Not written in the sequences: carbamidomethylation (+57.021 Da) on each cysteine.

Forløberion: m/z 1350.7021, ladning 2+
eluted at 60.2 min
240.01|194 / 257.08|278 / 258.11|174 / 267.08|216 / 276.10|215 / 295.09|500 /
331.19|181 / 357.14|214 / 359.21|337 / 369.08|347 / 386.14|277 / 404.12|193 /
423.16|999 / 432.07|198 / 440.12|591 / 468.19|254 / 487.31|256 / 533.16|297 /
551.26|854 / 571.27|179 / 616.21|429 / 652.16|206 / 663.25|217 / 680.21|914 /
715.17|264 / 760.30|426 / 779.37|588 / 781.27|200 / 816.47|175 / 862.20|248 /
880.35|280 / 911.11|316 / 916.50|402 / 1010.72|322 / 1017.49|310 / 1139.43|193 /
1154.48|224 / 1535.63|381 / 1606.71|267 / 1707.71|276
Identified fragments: b3 (423.16); b5 (680.21); b4 (551.26); b6 (779.37); b2 (295.09); y7 (760.30); y8 (916.50); y14 (1535.63); y17^2+ (911.11); y9 (1017.49); b4-H2O (533.16); b7 (880.35); y16 (1707.71); y15 (1606.71); b7-H2O (862.20); y10 (1154.48); y6 or b5-NH3 (663.25); a2 (267.08); a5 (652.16); y21^2+ (1139.43)
Rank 1: M[Oxidation]FQQEVTITAPNGLHTRPAAQFVK, probability 0.99
Chemical formula: C120H190N34O35S; Theoretical neutral mass: 2699.3854 Da; Precursor mass error: +1.6 ppm

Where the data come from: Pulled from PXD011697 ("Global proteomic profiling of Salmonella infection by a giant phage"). Source organism: Salmonella phage SPN3US. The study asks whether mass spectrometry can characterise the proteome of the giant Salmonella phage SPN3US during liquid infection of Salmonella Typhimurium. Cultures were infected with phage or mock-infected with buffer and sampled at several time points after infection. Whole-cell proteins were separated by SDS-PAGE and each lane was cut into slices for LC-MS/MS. Sample conditions: material: cells; medium: M9CA medium with glucose. Enzyme used for proteolysis: trypsin. The peptides were measured on Orbitrap Fusion Lumos. MS2 resolution: low (0.5 m/z tolerance).